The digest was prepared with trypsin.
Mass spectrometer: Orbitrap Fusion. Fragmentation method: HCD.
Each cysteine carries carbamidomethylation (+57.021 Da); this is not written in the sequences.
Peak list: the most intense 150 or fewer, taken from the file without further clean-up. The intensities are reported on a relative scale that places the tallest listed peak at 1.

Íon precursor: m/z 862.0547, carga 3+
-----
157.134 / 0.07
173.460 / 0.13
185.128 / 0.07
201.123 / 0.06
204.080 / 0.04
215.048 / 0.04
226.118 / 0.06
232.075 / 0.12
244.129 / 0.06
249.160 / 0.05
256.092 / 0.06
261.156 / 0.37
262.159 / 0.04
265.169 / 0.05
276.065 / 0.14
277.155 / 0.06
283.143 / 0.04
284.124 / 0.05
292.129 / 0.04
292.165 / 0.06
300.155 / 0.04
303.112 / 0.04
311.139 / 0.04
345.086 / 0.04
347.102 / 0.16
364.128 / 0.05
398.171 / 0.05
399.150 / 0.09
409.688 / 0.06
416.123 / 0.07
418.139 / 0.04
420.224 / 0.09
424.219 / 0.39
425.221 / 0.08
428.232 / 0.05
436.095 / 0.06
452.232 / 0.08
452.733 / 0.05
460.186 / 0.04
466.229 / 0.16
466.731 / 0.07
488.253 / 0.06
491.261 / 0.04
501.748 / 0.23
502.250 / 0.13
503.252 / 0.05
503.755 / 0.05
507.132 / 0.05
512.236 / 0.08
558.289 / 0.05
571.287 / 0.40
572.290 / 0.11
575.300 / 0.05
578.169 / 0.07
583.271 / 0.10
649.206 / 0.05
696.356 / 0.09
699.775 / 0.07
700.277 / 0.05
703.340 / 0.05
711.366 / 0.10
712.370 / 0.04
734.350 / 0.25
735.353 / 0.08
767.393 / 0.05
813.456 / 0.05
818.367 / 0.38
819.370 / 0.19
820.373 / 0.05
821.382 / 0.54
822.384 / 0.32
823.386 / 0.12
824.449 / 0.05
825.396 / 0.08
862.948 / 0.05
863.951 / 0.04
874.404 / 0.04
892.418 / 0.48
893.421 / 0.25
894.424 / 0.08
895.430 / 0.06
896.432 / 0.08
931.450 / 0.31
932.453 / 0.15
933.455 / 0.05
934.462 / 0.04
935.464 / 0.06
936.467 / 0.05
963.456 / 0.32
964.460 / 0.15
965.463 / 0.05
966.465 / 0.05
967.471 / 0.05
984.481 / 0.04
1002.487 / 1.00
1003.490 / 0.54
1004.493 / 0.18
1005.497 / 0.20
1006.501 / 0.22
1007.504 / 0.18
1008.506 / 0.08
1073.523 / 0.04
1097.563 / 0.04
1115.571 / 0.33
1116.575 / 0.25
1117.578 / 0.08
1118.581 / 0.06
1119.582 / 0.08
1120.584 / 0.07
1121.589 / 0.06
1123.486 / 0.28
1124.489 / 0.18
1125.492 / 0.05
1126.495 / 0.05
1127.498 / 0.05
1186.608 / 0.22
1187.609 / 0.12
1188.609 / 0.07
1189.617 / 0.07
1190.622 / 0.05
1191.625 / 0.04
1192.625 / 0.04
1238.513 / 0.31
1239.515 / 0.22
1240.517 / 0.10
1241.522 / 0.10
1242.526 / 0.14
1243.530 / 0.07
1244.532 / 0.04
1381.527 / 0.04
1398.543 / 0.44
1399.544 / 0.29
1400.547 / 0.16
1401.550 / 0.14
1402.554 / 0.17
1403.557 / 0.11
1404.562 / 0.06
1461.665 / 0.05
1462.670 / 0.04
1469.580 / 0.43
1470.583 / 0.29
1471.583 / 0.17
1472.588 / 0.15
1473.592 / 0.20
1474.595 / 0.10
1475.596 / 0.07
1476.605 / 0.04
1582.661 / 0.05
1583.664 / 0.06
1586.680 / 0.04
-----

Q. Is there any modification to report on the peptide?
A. None to report.

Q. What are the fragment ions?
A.
y2 +NK	261.156
y3 +Y	424.219
y4 +F	571.287
y5 +Y	734.350
y6 +S	821.382
y7 +A	892.418
y8 +A	963.456
y9 +C	1123.486
y10 +D	1238.513
y11 +C	1398.543
y11(2+)	699.775
y12 +A	1469.580
y13 +I	1582.661
y21(3+)	819.370
b3 +AGY	292.129
b4 +K	420.224
b7 +PGE	703.340
b8 +D	818.367
b8(2+)	409.688
b9 +I	931.450
b9(2+)	466.229
b10 +A	1002.487
b10(2+)	501.748
b11 +I	1115.571
b11(2+)	558.289
b12 +A	1186.608
b14 +CD	1461.665
y2-NH3	244.129
y7-H2O	874.404
y11-NH3	1381.527
b10-H2O	984.481
b11-H2O	1097.563
int(IA-CO)	157.134
int(IA)	185.128
int(AC-CO)	204.080
int(AC)	232.075
int(CD)	276.065
int(YF-CO)	283.143
int(PGE)	284.124
int(YK)	292.165
int(DIA)	300.155
int(CAA)	303.112
int(YF)	311.139
int(ACD)	347.102
int(SYF)	398.171
int(PGED)	399.150
int(DCAA)	418.139
int(CDC)	436.095
int(IACD)	460.186
int(ACDC)	507.132
int(PGEDI)	512.236
int(PGEDIA)	583.271
y2 iso1	262.159
y3 iso1	425.221
b9(2+) iso1	466.731
b10(2+) iso1	502.250
y4 iso1	572.290
y11(2+) iso1	700.277
y5 iso1	735.353
y6 iso1	822.384
y6 iso2	823.386
y7 iso1	893.421
y7 iso2	894.424
y7 iso3	895.430
b9 iso1	932.453
b9 iso2	933.455
b9 iso3	934.462
y8 iso1	964.460
y8 iso2	965.463
y8 iso3	966.465
b10 iso1	1003.490
b10 iso2	1004.493
b10 iso3	1005.497
b11 iso1	1116.575
b11 iso2	1117.578
b11 iso3	1118.581
y9 iso1	1124.489
y9 iso2	1125.492
y9 iso3	1126.495
b12 iso1	1187.609
b12 iso2	1188.609
b12 iso3	1189.617
y10 iso1	1239.515
y10 iso2	1240.517
y10 iso3	1241.522
y11 iso1	1399.544
y11 iso2	1400.547
y11 iso3	1401.550
b14 iso1	1462.670
y12 iso1	1470.583
y12 iso2	1471.583
y12 iso3	1472.588
y13 iso1	1583.664

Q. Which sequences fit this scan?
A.
  AGYKPGEDIAIACDCAASYFYNK (prob. 0.99)